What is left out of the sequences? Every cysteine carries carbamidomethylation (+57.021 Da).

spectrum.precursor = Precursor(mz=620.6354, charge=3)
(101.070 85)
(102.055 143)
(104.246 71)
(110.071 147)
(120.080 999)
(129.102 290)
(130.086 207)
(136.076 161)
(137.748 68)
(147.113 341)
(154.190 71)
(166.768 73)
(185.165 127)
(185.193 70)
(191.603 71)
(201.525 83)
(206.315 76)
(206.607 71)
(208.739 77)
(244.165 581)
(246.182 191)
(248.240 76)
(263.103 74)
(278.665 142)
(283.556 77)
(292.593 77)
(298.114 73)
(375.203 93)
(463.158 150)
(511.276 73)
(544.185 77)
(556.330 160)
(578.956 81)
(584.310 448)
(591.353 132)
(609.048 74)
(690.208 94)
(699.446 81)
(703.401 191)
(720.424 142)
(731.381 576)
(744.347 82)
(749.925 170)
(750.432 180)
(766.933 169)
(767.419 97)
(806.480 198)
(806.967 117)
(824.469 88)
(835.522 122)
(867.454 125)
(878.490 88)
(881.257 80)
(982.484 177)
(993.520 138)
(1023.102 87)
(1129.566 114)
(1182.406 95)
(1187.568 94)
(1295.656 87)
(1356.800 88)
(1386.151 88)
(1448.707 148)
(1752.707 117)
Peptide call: ERQGLFFDM(ox)EAYLPK (probable)
Formula: C85H126N20O25S
Error: -4.3 ppm
Explained intensity: 41%
Protein's organism: Homo sapiens
Neutral mass: 1858.884 Da
Peak identities: [(147.113, "y1"), (244.165, "y2"), (591.353, "y5"), (584.310, "b5"), (731.381, "b6"), (129.102, "y1-H2O"), (130.086, "y1-NH3"), (102.055, "a1"), (101.070, "imm(Q)"), (120.080, "imm(F)"), (136.076, "imm(Y)")]

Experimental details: Organism of origin: Homo sapiens. Digested with trypsin. The method of fragmentation was HCD.